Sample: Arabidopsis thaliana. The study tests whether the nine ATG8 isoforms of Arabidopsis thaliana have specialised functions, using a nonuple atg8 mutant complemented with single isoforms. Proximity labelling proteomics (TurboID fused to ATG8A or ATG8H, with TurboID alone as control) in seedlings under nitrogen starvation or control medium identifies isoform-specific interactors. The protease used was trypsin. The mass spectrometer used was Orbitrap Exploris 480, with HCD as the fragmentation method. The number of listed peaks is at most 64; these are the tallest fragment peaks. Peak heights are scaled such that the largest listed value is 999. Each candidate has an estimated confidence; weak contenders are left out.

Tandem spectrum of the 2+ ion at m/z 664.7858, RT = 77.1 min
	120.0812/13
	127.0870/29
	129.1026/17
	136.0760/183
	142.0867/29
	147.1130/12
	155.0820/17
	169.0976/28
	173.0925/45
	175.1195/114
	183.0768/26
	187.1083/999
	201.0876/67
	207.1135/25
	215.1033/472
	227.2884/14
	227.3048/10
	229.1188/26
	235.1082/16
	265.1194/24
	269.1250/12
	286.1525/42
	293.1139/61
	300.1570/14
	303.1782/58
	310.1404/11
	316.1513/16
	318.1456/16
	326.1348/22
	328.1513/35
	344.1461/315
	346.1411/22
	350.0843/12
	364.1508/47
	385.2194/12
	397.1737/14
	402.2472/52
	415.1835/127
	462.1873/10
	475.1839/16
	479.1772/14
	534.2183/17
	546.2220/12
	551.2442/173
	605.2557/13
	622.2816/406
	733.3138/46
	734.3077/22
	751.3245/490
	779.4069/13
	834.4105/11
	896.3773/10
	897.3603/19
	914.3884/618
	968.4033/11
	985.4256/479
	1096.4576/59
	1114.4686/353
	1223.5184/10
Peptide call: DVEAYEAC(+45.99)VQR
Chance of being right: 0.99
Chemical formula: C54H85N15O20S2
Calculated mass: 1327.5537 Da
Error: +2.5 ppm
Share of listed intensity explained: 94%
Cleavages seen: 9 of 10
Peak identities:
	120.0812/13 "unassigned"
	127.0870/29 "unassigned"
	129.1026/17 "unassigned"
	136.0760/183 "imm. Y"
	142.0867/29 "unassigned"
	147.1130/12 "unassigned"
	155.0820/17 "unassigned"
	169.0976/28 "unassigned"
	173.0925/45 "int. EA-CO"
	175.1195/114 "y1"
	183.0768/26 "int. EA-H2O"
	187.1083/999 "a2"
	201.0876/67 "int. EA"
	207.1135/25 "int. AY-CO"
	215.1033/472 "b2"
	227.2884/14 "unassigned"
	227.3048/10 "unassigned"
	229.1188/26 "int. VE"
	235.1082/16 "int. AY"
	265.1194/24 "int. YE-CO"
	269.1250/12 "unassigned"
	286.1525/42 "y2-NH3"
	293.1139/61 "int. YE"
	300.1570/14 "int. VEA"
	303.1782/58 "y2"
	310.1404/11 "unassigned"
	316.1513/16 "a3"
	318.1456/16 "unassigned"
	326.1348/22 "b3-H2O"
	328.1513/35 "unassigned"
	344.1461/315 "b3"
	346.1411/22 "int. EAY-H2O"
	350.0843/12 "int. EAC(+45.99)"
	364.1508/47 "int. EAY"
	385.2194/12 "y3-NH3"
	397.1737/14 "b4-H2O"
	402.2472/52 "y3"
	415.1835/127 "b4"
	462.1873/10 "unassigned"
	475.1839/16 "unassigned"
	479.1772/14 "unassigned"
	534.2183/17 "y4-NH3"
	546.2220/12 "unassigned"
	551.2442/173 "y4"
	605.2557/13 "y5-NH3"
	622.2816/406 "y5"
	733.3138/46 "y6-H2O"
	734.3077/22 "unassigned"
	751.3245/490 "y6"
	779.4069/13 "unassigned"
	834.4105/11 "unassigned"
	896.3773/10 "y7-H2O"
	897.3603/19 "y7-NH3"
	914.3884/618 "y7"
	968.4033/11 "y8-NH3"
	985.4256/479 "y8"
	1096.4576/59 "y9-H2O"
	1114.4686/353 "y9"
	1223.5184/10 "unassigned"